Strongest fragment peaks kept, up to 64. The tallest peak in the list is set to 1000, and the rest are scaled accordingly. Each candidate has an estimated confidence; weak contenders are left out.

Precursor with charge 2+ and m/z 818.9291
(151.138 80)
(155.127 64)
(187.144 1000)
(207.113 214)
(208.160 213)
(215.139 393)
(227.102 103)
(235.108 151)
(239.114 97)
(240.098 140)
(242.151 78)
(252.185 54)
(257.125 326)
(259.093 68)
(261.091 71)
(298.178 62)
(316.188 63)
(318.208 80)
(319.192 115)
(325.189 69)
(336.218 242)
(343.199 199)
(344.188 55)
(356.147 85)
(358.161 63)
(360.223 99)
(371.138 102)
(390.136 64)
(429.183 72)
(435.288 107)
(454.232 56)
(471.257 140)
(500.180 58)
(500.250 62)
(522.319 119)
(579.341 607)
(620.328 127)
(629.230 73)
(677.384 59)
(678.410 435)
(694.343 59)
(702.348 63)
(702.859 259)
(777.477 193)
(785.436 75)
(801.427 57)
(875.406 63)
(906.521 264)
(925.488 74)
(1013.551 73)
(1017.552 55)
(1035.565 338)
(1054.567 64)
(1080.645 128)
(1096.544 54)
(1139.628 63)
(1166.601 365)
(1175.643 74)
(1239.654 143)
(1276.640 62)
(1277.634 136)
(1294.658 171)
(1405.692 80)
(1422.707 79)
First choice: TLQQMEEVVGSVQGK(+4) (secure, 99%)
Modified residues: a SILAC label on K15; Chemical formula: C68H113[2H]4N19O25S; Bonds covered: 13 of 14; Source protein: Tetratricopeptide repeat protein 5 (TTC5, Q8N0Z6); Taxon: Homo sapiens; Neutral mass: 1635.844 Da; Residues the ladder does not order: T1-L2
Fragment assignments: {"y(1)": 151.138, "a(2)": 187.144, "y(2)": 208.160, "b(2)": 215.139, "internal LQ": 242.151, "internal QQ": 257.125, "internal EE": 259.093, "internal ME": 261.091, "y(3)-H2O": 318.208, "y(3)-NH3": 319.192, "b(3)-H2O": 325.189, "y(3)": 336.218, "b(3)": 343.199, "internal EEV": 358.161, "internal MEE": 390.136, "y(4)": 435.288, "b(4)-NH3": 454.232, "b(4)": 471.257, "y(5)": 522.319, "y(6)": 579.341, "y(7)": 678.410, "y(13)-H2O 2+": 702.859, "y(8)": 777.477, "y(9)": 906.521, "y(10)-H2O": 1017.552, "y(10)": 1035.565, "y(11)": 1166.601, "y(12)-NH3": 1277.634, "y(12)": 1294.658, "y(13)-NH3": 1405.692}

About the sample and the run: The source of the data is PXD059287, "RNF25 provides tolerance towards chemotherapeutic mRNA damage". Sample from Homo sapiens. The sample: strain: HAP1; material: cells; dose: 5 µM; time: 4 hours; extract: diGly (ubiquitin remnant) peptide enrichment. Proteins were digested with trypsin. MS2 spectra: HCD, acquired on Q Exactive Plus.